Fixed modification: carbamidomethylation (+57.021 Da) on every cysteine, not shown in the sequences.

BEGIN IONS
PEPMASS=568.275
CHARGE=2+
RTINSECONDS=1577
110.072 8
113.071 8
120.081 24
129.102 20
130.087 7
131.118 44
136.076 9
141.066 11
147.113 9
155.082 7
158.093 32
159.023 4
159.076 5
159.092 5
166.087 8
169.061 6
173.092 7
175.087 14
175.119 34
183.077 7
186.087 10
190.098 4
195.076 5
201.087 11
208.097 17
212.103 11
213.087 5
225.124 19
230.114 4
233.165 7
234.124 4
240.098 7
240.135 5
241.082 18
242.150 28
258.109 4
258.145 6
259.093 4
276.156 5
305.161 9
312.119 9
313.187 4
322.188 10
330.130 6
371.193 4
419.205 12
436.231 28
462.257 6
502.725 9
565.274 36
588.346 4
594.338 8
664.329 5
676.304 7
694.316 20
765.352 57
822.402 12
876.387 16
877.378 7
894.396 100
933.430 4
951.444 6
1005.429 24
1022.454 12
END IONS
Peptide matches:
- IQEAEENFR	high, 99%
Modified residues: none
Formula: C48H74N14O18
Bond coverage: 8 of 8
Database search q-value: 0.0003
From protein: Tetratricopeptide repeat protein 39A (Ttc39a, A2ACP1)
Location: 486-494
Stretches of unproven order: none
Marked peaks:
  120.081 imm F
  158.093 y_1-NH3
  173.092 int. EA-CO
  175.119 y_1
  183.077 int. EA-H2O
  201.087 int. EA
  225.124 b_2-NH3
  230.114 int. QE-CO
  240.098 int. QE-H2O
  241.082 int. EE-H2O
  242.150 b_2
  258.109 int. QE
  259.093 int. EE
  305.161 y_2-NH3
  312.119 int. EAE-H2O
  322.188 y_2
  330.130 int. EAE
  371.193 b_3
  419.205 y_3-NH3
  436.231 y_3
  502.725 y_8-H2O^2
  565.274 y_4
  676.304 y_5-H2O
  694.316 y_5
  765.352 y_6
  876.387 y_7-H2O
  894.396 y_7
  1005.429 y_8-NH3
  1022.454 y_8

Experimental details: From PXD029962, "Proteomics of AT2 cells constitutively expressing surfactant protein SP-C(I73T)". The biological source of the sample is Mus musculus. Sample details: strain: C57BL/6J; material: isolated lung alveolar type 2 cells; genotype: wild type (WT/CreERT). Proteins were digested with trypsin. The peptide ions were fragmented by HCD; the mass spectrometer was Q Exactive HF.